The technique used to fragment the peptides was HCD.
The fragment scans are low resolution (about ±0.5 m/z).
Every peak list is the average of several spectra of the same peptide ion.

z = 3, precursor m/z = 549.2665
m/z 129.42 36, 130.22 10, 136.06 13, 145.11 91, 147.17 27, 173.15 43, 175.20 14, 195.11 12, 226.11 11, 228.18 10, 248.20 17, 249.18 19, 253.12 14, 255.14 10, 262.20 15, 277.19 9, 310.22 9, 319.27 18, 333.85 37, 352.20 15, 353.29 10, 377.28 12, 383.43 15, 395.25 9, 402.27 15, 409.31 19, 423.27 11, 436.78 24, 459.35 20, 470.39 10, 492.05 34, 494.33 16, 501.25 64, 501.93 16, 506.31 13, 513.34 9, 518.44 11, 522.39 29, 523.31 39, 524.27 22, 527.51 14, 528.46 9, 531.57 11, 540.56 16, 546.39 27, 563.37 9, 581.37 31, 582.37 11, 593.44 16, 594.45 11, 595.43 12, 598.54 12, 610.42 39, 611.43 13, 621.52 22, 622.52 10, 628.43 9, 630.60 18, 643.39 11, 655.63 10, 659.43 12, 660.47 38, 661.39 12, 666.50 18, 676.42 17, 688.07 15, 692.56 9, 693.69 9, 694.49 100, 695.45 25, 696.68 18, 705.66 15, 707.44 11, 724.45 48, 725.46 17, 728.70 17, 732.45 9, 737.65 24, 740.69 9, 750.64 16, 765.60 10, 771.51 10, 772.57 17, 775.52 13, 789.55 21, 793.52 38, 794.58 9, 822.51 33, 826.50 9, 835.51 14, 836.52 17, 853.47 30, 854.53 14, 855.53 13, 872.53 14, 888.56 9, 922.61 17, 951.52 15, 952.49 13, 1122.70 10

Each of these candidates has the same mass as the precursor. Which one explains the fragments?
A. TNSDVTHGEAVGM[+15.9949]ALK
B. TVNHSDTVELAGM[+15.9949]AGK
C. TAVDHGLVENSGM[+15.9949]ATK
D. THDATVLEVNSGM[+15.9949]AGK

TAVDHGLVENSGM[+15.9949]ATK, labeled C. The b and y ions that match come to 8 for A, 6 for B, 22 for C and 5 for D.

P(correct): 99%
Peak labels: [(145.11, "a2"), (147.17, "y1"), (173.15, "b2"), (248.20, "y2"), (319.27, "y3"), (492.05, "y14^3"), (506.31, "b5-H2O or y5-NH3"), (523.31, "y5"), (563.37, "b6-H2O"), (581.37, "b6"), (582.37, "b6 isotope"), (610.42, "y6"), (611.43, "y6 isotope"), (630.60, "y12^2"), (666.50, "a7"), (676.42, "b7-H2O"), (688.07, "y13^2"), (694.49, "b7"), (695.45, "b7 isotope"), (724.45, "y7"), (725.46, "y7 isotope"), (737.65, "y14^2"), (750.64, "b15^2"), (775.52, "b8-H2O"), (793.52, "b8"), (794.58, "b8 isotope"), (853.47, "y8"), (854.53, "y8 isotope"), (922.61, "b9"), (1122.70, "y11")]